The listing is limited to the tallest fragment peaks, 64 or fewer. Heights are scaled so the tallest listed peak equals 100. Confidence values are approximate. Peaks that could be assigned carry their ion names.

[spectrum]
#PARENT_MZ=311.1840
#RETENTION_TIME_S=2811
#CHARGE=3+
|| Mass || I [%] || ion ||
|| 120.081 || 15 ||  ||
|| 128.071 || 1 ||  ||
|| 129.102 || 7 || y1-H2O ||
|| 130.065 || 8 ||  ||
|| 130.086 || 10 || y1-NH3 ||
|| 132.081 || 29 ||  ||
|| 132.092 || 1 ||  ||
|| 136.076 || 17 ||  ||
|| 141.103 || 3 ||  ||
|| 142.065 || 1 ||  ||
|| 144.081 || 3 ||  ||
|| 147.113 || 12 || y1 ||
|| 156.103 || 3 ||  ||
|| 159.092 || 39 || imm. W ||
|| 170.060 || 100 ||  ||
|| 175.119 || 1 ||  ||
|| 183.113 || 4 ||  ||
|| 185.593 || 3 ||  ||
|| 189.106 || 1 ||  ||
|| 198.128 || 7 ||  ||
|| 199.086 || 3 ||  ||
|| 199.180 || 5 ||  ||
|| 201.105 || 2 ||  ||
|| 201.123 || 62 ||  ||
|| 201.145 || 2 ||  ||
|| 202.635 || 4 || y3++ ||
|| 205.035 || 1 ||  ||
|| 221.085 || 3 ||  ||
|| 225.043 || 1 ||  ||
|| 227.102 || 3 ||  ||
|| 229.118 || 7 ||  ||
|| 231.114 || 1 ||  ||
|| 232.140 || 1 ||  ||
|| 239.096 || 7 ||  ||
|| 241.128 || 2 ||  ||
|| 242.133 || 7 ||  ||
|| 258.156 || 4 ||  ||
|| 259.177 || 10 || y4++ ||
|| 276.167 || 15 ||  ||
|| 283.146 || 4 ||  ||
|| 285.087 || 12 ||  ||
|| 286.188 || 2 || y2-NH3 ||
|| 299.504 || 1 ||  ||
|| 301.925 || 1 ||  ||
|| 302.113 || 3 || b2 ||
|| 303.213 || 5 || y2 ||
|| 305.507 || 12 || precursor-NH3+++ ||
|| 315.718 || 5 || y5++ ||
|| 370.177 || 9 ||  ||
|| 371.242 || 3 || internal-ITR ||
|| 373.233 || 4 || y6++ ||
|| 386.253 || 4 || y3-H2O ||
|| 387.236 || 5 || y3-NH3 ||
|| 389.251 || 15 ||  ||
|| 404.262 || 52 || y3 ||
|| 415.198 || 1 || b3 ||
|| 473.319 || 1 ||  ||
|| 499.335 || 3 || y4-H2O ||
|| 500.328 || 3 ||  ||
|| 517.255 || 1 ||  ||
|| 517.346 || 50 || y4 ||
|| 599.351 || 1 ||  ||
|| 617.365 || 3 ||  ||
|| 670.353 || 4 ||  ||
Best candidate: WDIITRK - 0.99
Precursor error: +1.6 ppm | Cleavages seen: 6 of 6 | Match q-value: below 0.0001 | Species: Mus musculus | Neutral mass: 930.530 Da

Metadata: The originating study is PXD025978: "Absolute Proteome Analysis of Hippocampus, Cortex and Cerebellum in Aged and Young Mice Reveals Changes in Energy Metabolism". The sample originates from Mus musculus. Recorded for this sample: strain: C57BL/10J; extract: SDS lysate, MED FASP LysC and trypsin digest. The digesting enzyme was trypsin. Note that the data were acquired on Q Exactive HF with HCD fragmentation.